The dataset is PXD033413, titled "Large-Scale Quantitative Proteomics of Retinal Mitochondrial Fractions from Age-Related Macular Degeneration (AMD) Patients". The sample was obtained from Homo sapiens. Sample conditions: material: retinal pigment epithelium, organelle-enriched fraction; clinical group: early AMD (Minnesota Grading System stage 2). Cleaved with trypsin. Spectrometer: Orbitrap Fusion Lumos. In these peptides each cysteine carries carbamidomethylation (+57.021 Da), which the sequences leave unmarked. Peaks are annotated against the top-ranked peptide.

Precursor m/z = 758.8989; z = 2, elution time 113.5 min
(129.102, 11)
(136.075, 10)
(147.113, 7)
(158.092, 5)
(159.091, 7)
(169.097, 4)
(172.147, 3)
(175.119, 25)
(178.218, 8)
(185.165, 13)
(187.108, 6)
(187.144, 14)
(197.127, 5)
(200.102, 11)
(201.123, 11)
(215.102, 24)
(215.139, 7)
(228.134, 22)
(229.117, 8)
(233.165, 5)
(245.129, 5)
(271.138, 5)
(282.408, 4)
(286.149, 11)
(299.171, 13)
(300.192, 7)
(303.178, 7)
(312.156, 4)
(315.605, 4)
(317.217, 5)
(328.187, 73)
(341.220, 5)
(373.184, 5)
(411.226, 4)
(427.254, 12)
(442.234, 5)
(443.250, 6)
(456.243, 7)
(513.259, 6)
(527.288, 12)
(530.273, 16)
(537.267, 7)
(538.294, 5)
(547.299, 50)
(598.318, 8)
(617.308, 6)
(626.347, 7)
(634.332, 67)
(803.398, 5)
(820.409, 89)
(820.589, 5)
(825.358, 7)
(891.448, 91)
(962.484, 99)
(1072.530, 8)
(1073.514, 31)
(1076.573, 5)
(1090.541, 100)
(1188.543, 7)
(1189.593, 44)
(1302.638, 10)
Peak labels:
y1 +R 175.119
y2 +Q 303.178
y4 +PF 547.299
y5 +S 634.332
y6 +W 820.409
y7 +A 891.448
y8 +A 962.484
y9 +Q 1090.541
b2 +VD 215.102
b3 +I 328.187
b4 +V 427.254
b6 +QA 626.347
y1-NH3 158.092
y2-NH3 286.149
y4-NH3 530.273
y5-NH3 617.308
y9-H2O 1072.530
y9-NH3 1073.514
y9-NH3 2+ 537.267
a2 187.108
a3 300.192
internal QA 200.102
internal DI-CO 201.123
internal VQ 228.134
internal DI 229.117
internal PF 245.129
internal QAA 271.138
internal VQA 299.171
internal IVQ 341.220
internal PFQ 373.184
internal DIVQ 456.243
immonium W 159.091
Assignment: VDIVQAAWSPFQR - confident, 99%
Intensity explained: 78%
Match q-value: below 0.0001
Taxon: Homo sapiens
Measured neutral mass: 1515.783 Da
Residues whose order the peaks leave open: V1-D2, P10-F11